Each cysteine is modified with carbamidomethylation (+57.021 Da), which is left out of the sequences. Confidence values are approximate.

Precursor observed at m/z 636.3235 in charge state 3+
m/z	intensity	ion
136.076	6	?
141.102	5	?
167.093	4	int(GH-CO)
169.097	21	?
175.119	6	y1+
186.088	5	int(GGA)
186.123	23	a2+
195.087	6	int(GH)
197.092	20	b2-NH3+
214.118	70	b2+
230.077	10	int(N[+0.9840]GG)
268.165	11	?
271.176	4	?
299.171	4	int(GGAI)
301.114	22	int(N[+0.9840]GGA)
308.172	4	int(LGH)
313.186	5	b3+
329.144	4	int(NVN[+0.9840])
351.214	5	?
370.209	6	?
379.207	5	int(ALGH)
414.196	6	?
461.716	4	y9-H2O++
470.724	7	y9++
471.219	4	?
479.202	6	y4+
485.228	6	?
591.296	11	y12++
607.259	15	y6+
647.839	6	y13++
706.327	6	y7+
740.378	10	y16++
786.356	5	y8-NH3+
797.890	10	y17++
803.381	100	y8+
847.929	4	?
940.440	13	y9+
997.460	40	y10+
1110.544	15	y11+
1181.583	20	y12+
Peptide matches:
#1 VNVN[+0.9840]GGAIALGHPVGASGCR | 0.99
Modified residues: deamidation on N4; Molecular formula: C79H131N27O26S; Intensity explained: 85%; Cleavages seen: 13 of 19; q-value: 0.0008

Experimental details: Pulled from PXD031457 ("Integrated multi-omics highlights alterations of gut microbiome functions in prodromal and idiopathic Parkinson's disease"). Recorded for this sample: organism: human gut metagenome; material: feces. The protein sample was treated with trypsin for digestion. Measured on Q Exactive HF.